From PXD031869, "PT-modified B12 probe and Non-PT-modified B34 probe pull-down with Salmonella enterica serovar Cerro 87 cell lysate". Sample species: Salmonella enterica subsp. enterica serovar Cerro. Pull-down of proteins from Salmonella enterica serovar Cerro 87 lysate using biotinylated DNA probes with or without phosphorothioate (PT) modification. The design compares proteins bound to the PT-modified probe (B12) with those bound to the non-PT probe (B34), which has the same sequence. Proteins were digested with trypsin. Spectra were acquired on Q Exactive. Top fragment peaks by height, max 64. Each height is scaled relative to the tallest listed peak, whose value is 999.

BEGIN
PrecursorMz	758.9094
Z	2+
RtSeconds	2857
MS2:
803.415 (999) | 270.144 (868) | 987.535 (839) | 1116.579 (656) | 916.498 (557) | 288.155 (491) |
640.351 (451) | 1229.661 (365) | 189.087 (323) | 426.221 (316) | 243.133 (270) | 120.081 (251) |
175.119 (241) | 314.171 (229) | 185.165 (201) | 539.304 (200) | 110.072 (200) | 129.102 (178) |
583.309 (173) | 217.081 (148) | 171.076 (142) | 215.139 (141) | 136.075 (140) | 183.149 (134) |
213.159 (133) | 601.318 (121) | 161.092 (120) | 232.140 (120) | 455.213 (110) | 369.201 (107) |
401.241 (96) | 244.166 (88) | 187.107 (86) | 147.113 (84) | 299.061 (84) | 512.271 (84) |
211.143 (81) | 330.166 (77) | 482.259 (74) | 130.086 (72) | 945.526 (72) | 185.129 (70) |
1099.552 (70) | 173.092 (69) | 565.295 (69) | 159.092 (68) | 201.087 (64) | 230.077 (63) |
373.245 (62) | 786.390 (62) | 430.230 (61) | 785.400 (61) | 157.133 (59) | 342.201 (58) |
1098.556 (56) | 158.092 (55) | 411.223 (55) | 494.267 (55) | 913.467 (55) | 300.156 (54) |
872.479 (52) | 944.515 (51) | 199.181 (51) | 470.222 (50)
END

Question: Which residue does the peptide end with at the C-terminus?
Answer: R (arginine).

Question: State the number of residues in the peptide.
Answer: The peptide is 14 residues long.

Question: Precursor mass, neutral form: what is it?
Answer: Neutral mass = 2 × (m/z − 1.00728) = 1515.804 Da.

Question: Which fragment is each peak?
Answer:
ion	m/z
y1 +R	175.119
y2 +G	232.140
y3 +H	369.201
y4 +G	426.221
y5 +L	539.304
y6 +T	640.351
y7 +Y	803.415
y8 +I	916.498
y9 +A	987.535
y9^2	494.267
y10 +E	1116.579
y11 +L	1229.661
b2 +TS	189.087
b3 +V	288.155
b4 +L	401.241
b6 +EA	601.318
y1-NH3	158.092
y7-H2O	785.400
y7-NH3	786.390
y10-NH3	1099.552
b2-H2O	171.076
b3-H2O	270.144
b5-H2O	512.271
b6-H2O	583.309
a2	161.092
a4	373.245
internal AI-CO	157.133
internal EA-CO	173.092
internal AI	185.129
internal VL-CO	185.165
internal SV	187.107
internal EA	201.087
internal VL	213.159
internal TL	215.139
internal LE	243.133
internal LEA	314.171
internal VLE	342.201
immonium H	110.072
immonium Y	136.075

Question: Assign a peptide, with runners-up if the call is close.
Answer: TSVLEAIYTLGHGR
How sure: 99%
Other candidates: n/a

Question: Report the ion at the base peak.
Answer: The ion y7 accounts for m/z 803.415: the last 7 residues (YTLGHGR), charge 1+.